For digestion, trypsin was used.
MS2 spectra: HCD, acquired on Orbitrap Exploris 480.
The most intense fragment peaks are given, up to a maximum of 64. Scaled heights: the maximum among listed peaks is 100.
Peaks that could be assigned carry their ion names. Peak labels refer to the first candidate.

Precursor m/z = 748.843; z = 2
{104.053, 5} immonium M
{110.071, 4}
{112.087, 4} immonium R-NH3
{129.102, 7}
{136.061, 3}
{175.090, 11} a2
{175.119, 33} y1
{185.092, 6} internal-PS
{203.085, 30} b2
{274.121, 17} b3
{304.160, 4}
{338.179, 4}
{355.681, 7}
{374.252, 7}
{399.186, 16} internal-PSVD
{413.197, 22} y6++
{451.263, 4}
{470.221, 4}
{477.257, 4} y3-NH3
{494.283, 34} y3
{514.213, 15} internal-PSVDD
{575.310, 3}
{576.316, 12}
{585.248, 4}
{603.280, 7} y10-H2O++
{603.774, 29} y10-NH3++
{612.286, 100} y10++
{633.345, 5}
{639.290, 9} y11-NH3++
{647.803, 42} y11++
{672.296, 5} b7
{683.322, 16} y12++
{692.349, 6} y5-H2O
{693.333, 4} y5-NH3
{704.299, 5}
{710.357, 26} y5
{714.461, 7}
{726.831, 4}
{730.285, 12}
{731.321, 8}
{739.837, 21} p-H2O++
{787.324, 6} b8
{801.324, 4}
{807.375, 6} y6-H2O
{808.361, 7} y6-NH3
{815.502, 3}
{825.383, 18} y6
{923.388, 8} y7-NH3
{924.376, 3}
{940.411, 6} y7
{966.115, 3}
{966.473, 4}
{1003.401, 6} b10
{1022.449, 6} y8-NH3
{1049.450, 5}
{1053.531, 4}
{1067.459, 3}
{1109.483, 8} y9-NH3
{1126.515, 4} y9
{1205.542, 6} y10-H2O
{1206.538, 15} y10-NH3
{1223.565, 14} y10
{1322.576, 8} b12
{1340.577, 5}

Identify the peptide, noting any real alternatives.
* MAAPSVDDTDYRR, probability 99%

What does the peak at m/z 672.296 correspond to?
m/z 672.296 is b7: the first 7 residues (MAAPSVD), charge 1+.

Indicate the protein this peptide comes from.
Pyrophosphate--fructose 6-phosphate 1-phosphotransferase (pfp, B2UM45), residues 84 to 96.